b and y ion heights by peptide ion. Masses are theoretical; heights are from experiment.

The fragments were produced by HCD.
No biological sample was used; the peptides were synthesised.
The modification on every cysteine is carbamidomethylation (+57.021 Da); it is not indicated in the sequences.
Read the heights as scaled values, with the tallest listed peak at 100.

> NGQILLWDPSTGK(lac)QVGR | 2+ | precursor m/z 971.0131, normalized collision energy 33
172.072	6	b2
175.119	20	y1
232.140	7	y2
300.130	59	b3
413.214	26	b4
459.267	3	y4
526.298	12	b5
639.382	4	b6
659.383	4	y5
1001.537	100	y9
1116.564	20	y10
1302.644	19	y11
1415.728	10	y12
1528.812	4	y13

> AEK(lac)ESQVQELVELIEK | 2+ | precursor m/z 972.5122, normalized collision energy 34
147.113	42	y1
201.087	22	b2
276.155	35	y2
389.239	37	y3
401.203	100	b3
502.324	37	y4
530.246	22	b4
617.278	7	b5
631.366	44	y5
730.435	20	y6
745.336	7	b6
843.519	18	y7
844.405	9	b7
972.561	31	y8
1100.620	29	y9
1199.688	24	y10
1327.747	11	y11
1414.779	22	y12
1543.821	15	y13

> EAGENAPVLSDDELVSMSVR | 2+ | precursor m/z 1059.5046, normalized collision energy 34
175.119	57	y1
361.219	12	y3
572.231	8	b6
579.292	30	y5
678.360	8	y6
920.487	16	y8
1035.514	12	y9
1237.573	33	y11
1350.657	34	y12
1546.778	100	y14

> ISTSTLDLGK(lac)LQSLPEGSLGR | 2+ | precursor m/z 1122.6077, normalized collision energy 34
175.119	93	y1
201.123	24	b2
232.140	11	y2
432.257	28	y4
489.278	35	y5
715.373	100	y7
828.457	16	y8
915.489	30	y9
1043.548	47	y10
1156.632	64	y11
1413.770	78	y13
1526.854	14	y14
1641.881	25	y15
1755.938	13	b16

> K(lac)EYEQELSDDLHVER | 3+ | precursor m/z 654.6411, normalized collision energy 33
175.119	45	y1
270.648	12	y4++
304.162	21	y2
327.190	5	y5++
330.166	43	b2
403.230	30	y3
442.217	5	y7++
485.733	14	y8++
493.229	19	b3
540.289	42	y4
542.275	6	y9++
622.272	8	b4
653.373	28	y5
655.275	5	b10++
670.826	4	y11++
750.330	9	b5
768.400	21	y6
816.879	6	y13++
879.373	10	b6
881.400	5	y14++
883.427	34	y7
970.459	100	y8
1083.543	42	y9
1212.585	25	y10
1340.644	10	y11

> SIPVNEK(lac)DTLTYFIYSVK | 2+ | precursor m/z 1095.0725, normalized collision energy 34
147.113	55	y1
201.123	35	b2
246.181	29	y2
298.176	35	b3
333.213	61	y3
496.277	100	y4
609.361	53	y5
640.330	35	b6
756.429	53	y6
919.492	49	y7
995.014	19	y16++
1020.540	92	y8
1133.624	41	y9
1234.672	31	y10
1349.699	70	y11
1549.815	42	y12
1678.857	24	y13
1792.900	17	y14

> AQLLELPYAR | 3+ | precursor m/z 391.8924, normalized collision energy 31
175.119	33	y1
200.103	15	b2
246.156	10	y2
253.640	19	y4++
313.187	25	b3
409.219	25	y3
426.271	5	b4
431.245	2	y7++
506.272	100	y4
555.314	17	b5
619.356	1	y5
668.398	4	b6

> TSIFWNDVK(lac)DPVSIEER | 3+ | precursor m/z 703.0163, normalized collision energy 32
175.119	43	y1
189.087	10	b2
217.106	4	y3++
273.648	1	y4++
302.171	23	b3
304.162	23	y2
415.224	50	y7++
433.204	6	y3
449.239	13	b4
633.320	81	y5
635.319	14	b5
732.389	13	y6
749.362	1	b6
829.441	100	y7
864.389	5	b7
902.444	1	b15++
944.468	28	y8
963.457	5	b8
1144.584	15	y9
1243.653	8	y10
1278.600	1	b10

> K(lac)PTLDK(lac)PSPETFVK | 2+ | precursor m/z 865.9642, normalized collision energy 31
147.113	49	y1
246.181	15	y2
298.176	31	b2
393.250	8	y3
399.224	55	b3
494.297	17	y4
506.271	9	b8++
512.308	10	b4
552.800	9	y9++
610.314	12	y10++
627.335	27	b5
666.856	1	y11++
669.843	10	b11++
720.393	21	y6
765.906	13	y13++
807.425	7	y7
827.451	30	b6
904.477	100	y8
1011.536	23	b8
1104.594	21	y9
1219.620	36	y10
1237.631	3	b10
1332.705	33	y11
1338.679	7	b11
1433.752	16	y12
1485.747	8	b12
1530.805	5	y13
1584.816	4	b13

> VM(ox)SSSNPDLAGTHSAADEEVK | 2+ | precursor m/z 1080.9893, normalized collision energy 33
147.113	18	y1
246.181	36	y2
247.111	72	b2
334.143	26	b3
421.175	9	b4
504.266	28	y4
619.293	20	y5
622.250	18	b6
664.328	14	y13++
690.330	18	y6
761.368	33	y7
770.368	35	y15++
848.400	49	y8
985.458	47	y9
1086.506	18	y10
1143.528	80	y11
1214.565	65	y12
1327.649	35	y13
1442.676	14	y14
1539.729	100	y15
1653.771	9	y16

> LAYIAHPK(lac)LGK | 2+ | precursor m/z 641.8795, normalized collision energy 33
147.113	11	y1
185.128	26	b2
204.134	14	y2
317.218	11	y3
348.192	44	b3
376.227	6	y6++
411.745	6	y7++
461.276	4	b4
468.287	11	y8++
517.334	8	y4
532.313	4	b5
549.819	31	y9++
585.338	17	y10++
614.387	100	y5
669.372	9	b6
751.446	28	y6
822.483	58	y7
935.567	30	y8
966.541	7	b8
1079.625	5	b9
1098.631	23	y9
1136.646	3	b10
1169.668	8	y10

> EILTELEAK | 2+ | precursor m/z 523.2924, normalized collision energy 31
147.113	35	y1
218.150	46	y2
243.134	49	b2
345.687	6	y6++
347.193	17	y3
356.218	1	b3
402.229	6	y7++
457.266	5	b4
460.277	50	y4
586.308	4	b5
589.319	50	y5
690.367	100	y6
803.451	77	y7
828.435	4	b7
899.472	3	b8
916.535	1	y8

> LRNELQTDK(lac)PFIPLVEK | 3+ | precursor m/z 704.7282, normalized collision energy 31
147.113	27	y1
276.155	11	y2
375.224	8	y3
377.714	2	b6++
471.787	40	y8++
513.278	16	b4
571.845	9	y9++
585.361	100	y5
585.809	5	b9++
626.362	17	b5
698.445	21	y6
707.870	1	b11++
754.421	20	b6
764.412	1	b12++
845.513	20	y7
855.468	12	b7
942.566	94	y8
970.495	51	b8
1170.611	20	b9
1358.757	1	y11
1414.733	1	b11

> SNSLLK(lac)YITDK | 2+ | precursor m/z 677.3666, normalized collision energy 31
147.113	100	y1
202.082	62	b2
262.140	34	y2
289.114	39	b3
363.187	40	y3
402.198	13	b4
420.229	2	y6++
476.271	42	y4
515.282	9	b5
533.313	2	y8++
576.829	24	y9++
639.335	46	y5
839.451	48	y6
952.535	61	y7
991.546	1	b8
1065.619	21	y8
1152.651	18	y9
1207.620	1	b10